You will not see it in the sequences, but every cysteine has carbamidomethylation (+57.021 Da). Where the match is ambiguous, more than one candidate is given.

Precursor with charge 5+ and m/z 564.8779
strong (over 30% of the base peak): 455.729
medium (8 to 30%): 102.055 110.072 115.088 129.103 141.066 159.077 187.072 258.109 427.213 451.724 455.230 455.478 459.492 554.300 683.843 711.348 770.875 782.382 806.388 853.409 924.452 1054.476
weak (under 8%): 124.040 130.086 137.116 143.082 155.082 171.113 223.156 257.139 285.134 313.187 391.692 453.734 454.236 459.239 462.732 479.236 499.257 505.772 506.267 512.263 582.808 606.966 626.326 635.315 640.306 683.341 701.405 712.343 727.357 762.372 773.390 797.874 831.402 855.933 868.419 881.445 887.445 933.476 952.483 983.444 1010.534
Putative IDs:
1. GEAAAERPGEAAVASSPSKAN[+0.9840]GQENGHVK - strong
Protein's organism: Homo sapiens
Residues the ladder does not order: G1-E2, A5-P8, G9-A12, S18-K19, G22-Q23, N25-K29
Marked peaks: imm(E) = 102.06, imm(H) = 110.07, y1-H2O = 129.10, y1-NH3 = 130.09, a2 = 159.08, b2 = 187.07, b3 = 258.11, int PSK = 313.19, b8++ = 391.69, y5 = 554.30, y12++ = 635.32, y6 = 683.34, y13++ = 683.84, y14++ = 727.36, y15-NH3++ = 762.37, y15++ = 770.88, b8 = 782.38, y16-NH3++ = 797.87, y16++ = 806.39, y25+++ = 831.40, y17++ = 855.93, y8 = 868.42, y9 = 983.44, y10 = 1054.48

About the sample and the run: Species of origin: Homo sapiens. The sample: material: cultured cells; method: SILAC triplex (light, medium, heavy), Q Exactive HCD DDA; mixed cell types: embryonic stem cells, embryonic stem cell-derived MSC, bone marrow-derived MSC; extract: nuclear protein fraction; fraction: 3. The digesting enzyme was trypsin. Frag. method: HCD.